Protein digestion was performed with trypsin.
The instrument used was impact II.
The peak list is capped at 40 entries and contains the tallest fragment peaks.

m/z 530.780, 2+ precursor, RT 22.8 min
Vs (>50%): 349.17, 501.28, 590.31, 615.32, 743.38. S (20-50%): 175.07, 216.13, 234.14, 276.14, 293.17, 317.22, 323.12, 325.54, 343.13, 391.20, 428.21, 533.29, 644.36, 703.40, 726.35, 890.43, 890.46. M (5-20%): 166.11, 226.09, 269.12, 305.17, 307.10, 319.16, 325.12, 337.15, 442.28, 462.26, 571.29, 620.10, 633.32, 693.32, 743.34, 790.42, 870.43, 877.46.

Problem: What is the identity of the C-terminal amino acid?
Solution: R (arginine).

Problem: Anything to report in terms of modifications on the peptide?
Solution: No, none to report.

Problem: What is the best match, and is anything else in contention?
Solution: VAFQNPQTR
Estimated confidence: 0.99
Alternative assignments: none

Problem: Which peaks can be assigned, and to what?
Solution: y4 501.28 | y5 615.32 | y6-NH3 726.35 | y6 743.38 | y7 890.46

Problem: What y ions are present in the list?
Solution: y4, y5, y6 and y7.

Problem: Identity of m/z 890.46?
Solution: m/z 890.46 is y7: the last 7 residues (FQNPQTR), charge 1+.

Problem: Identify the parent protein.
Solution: Cytochrome b-c1 complex subunit 2, mitochondrial (Uqcrc2, P32551), residues 163 to 171.